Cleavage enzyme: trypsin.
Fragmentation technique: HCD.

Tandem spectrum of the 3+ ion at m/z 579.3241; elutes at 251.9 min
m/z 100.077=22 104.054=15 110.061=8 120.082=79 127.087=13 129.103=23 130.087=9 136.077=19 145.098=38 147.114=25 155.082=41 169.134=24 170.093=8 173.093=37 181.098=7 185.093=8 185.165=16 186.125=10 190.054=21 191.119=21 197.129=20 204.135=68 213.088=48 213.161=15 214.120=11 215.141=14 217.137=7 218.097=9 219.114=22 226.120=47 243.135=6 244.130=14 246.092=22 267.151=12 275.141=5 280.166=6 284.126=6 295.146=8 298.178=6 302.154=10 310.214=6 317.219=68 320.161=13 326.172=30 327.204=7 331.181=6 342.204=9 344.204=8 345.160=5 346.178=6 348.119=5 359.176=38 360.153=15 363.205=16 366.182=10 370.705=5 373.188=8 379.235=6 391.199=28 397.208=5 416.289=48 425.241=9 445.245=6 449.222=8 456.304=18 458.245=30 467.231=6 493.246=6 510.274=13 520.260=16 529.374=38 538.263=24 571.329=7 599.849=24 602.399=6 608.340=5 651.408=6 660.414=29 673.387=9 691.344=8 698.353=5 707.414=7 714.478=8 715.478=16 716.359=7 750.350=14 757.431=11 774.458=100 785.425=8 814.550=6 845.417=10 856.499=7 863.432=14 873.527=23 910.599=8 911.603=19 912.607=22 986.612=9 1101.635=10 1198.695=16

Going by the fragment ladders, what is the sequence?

Neutral mass 1734.950 Da (precursor m/z 579.3241, 3+).

y ions in order from the C-terminus, measured from water plus a proton (19.018):
y1 147.114: +128.096 = K
y2 204.135: +57.021 = G
y3 317.219: +113.084 = L/I
y4 416.289: +99.070 = V
y5 529.374: +113.085 = L/I
y6 660.414: +131.040 = M
y7 774.458: +114.044 = N
y8 873.527: +99.069 = V
y9 986.612: +113.085 = L/I
y10 1101.635: +115.023 = D
y11 1198.695: +97.060 = P
Delta mass, final y ion to intact peptide (MH+): 537.26 = an open gap

b series read N-terminus first; origin at a proton (1.007):
b2 173.093: +172.086 = a mass that would fit A + T
b3 244.130: +71.037 = A
b4 391.199: +147.069 = F
b5 538.263: +147.064 = F
b7 750.350: +212.087 = a mass that would fit D + P
b8 863.432: +113.082 = L/I

What the steps support is [172.086]AFFPDLVNMLVLGK; they leave the rest open. L = Leu or Ile.

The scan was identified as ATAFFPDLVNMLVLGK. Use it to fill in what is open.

AT accounts for the 172.086 gap (calc. 172.085).
Whole peptide: calculated 1734.938 Da, measured 1734.950.

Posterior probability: 0.99
Peak assignments: 147.114 (y1); 204.135 (y2); 317.219 (y3); 416.289 (y4); 529.374 (y5); 660.414 (y6); 774.458 (y7); 873.527 (y8); 986.612 (y9); 1101.635 (y10); 1198.695 (y11); 599.849 (y11(2+)); 673.387 (y12(2+)); 173.093 (b2); 244.130 (b3); 391.199 (b4); 538.263 (b5); 750.350 (b7); 863.432 (b8); 129.103 (y1-H2O); 130.087 (y1-NH3); 186.125 (y2-H2O); 757.431 (y7-NH3); 856.499 (y8-NH3); 155.082 (b2-H2O); 226.120 (b3-H2O); 373.188 (b4-H2O); 520.260 (b5-H2O); 845.417 (b8-H2O); 145.098 (a2); 363.205 (a4); 510.274 (a5); 185.093 (int(PD-CO)); 185.165 (int(LV-CO)); 191.119 (int(AF-CO)); 213.088 (int(PD)); 213.161 (int(LV)); 214.120 (int(VN)); 218.097 (int(NM-CO)); 219.114 (int(AF)); 246.092 (int(NM)); 267.151 (int(FF-CO)); 295.146 (int(FF)); 302.154 (int(TAF-H2O)); 320.161 (int(TAF)); 326.172 (int(PDL)); 327.204 (int(LVN)); 344.204 (int(MLV)); 345.160 (int(VNM)); 359.176 (int(NML)); 366.182 (int(AFF)); 425.241 (int(PDLV)); 458.245 (int(LVNM)); 467.231 (int(TAFF)); 104.054 (imm M); 120.082 (imm F)